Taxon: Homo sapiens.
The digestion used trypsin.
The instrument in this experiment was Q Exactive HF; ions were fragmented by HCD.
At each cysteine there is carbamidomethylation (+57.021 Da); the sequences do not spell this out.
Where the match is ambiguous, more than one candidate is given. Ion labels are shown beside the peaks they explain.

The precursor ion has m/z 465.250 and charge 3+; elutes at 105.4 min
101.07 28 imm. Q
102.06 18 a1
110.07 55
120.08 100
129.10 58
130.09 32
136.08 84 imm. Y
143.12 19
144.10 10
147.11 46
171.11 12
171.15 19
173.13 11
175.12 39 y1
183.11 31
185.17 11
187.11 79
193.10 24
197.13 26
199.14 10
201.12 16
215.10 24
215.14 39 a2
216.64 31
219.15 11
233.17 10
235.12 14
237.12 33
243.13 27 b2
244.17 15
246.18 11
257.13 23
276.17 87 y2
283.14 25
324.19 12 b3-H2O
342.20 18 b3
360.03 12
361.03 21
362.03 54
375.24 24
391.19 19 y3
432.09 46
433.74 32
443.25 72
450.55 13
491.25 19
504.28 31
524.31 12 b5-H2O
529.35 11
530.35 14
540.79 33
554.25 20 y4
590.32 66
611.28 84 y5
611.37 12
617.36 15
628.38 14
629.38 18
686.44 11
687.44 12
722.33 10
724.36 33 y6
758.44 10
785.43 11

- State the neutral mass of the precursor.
  It is 1392.728 Da, since (m/z − 1.00728) × 3 gives that value.

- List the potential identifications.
  ELVVTQLGYDTR
Confidence in the match: 0.99